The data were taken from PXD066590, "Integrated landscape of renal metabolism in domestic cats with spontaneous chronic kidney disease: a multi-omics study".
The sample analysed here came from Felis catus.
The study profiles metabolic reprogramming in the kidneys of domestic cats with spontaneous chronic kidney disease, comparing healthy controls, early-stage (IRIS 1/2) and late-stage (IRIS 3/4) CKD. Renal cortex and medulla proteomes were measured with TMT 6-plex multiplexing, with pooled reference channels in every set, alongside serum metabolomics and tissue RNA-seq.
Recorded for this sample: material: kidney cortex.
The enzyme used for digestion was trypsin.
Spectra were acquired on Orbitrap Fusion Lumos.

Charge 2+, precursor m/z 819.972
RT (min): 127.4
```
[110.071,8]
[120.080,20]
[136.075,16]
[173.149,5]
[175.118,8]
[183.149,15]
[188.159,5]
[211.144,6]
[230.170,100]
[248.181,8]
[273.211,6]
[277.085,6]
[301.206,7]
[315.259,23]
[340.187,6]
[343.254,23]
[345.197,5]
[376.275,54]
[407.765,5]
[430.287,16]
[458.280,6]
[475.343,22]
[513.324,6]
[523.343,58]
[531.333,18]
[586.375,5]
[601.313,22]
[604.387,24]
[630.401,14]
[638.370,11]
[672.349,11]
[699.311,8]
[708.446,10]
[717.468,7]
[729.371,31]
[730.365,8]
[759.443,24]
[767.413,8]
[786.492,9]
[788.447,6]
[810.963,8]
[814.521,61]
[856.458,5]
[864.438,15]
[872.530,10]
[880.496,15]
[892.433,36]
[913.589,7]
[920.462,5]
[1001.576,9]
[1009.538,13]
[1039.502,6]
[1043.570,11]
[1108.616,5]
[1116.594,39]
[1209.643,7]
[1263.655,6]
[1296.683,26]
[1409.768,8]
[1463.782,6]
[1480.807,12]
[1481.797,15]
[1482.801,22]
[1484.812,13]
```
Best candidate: [+229.1629]-ISTVELEDFK[+229.1629]
Probability: 0.99
Elemental formula: C69[13C]8H125N13[15N]2O23; Theoretical neutral mass: 1637.9282 Da; Cleavages seen: 9 of 9; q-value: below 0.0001; Source protein: Asporin (ASPN, A0ABI7X2L0); Residues: 245-254; Species: Felis catus; Order not fixed by the main ion series: none
Labelled peaks: 120.080 immonium F, 230.170 tag ion, 315.259 a1, 343.254 b1, 376.275 y1, 430.287 b2, 513.324 b3-H2O, 523.343 y2, 531.333 b3, 630.401 b4, 638.370 y3, 759.443 b5, 767.413 y4, 810.963 precursor-H2O 2+, 872.530 b6, 880.496 y5, 1001.576 b7, 1009.538 y6, 1108.616 y7, 1116.594 b8, 1263.655 b9, 1296.683 y9